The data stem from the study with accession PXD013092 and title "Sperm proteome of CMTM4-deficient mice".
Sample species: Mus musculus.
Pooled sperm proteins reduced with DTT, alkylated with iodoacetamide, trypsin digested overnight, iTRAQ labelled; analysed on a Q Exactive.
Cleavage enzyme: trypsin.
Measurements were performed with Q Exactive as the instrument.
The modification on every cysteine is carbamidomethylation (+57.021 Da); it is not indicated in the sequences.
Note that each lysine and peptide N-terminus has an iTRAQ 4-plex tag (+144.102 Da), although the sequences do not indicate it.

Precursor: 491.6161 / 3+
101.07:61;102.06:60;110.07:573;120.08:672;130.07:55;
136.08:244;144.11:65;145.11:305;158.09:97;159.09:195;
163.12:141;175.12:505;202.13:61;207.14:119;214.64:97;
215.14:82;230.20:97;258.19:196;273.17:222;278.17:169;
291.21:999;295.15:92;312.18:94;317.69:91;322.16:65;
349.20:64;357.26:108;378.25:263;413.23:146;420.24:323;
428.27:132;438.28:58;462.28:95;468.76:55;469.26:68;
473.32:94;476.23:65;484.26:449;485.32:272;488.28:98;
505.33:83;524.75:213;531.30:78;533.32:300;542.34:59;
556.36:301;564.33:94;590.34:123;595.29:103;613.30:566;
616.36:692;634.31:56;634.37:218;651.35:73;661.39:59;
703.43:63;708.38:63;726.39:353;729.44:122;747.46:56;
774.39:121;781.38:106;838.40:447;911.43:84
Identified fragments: 175.12 y1+, 312.18 y2+, 413.23 y3+, 484.26 y4+, 613.30 y5+, 726.39 y6+, 273.17 b1+, 420.24 b2+, 533.32 b3+, 634.37 b4+, 747.46 b5+, 158.09 y1-NH3+, 295.15 y2-NH3+, 595.29 y5-H2O+, 708.38 y6-H2O+, 616.36 b4-H2O+, 729.44 b5-H2O+, 505.33 a3+, 215.14 internal-IT, 101.07 Q immonium, 102.06 E immonium, 110.07 H immonium, 120.08 F immonium, 145.11 whole tag
Best hit: QFITILEATHR
Match confidence: very strong
Alternative assignments: none close
Modified residues: only the fixed ones
Chemical formula: C64[13C]3H109N18[15N]O18
Theoretical neutral mass: 1471.8269 Da
Precursor error: -0.3 ppm
Explained intensity: 52%
Bond coverage: 10 of 10
Taxon: Mus musculus
Precursor neutral mass: 1471.826 Da
Order not shown by the fragments: none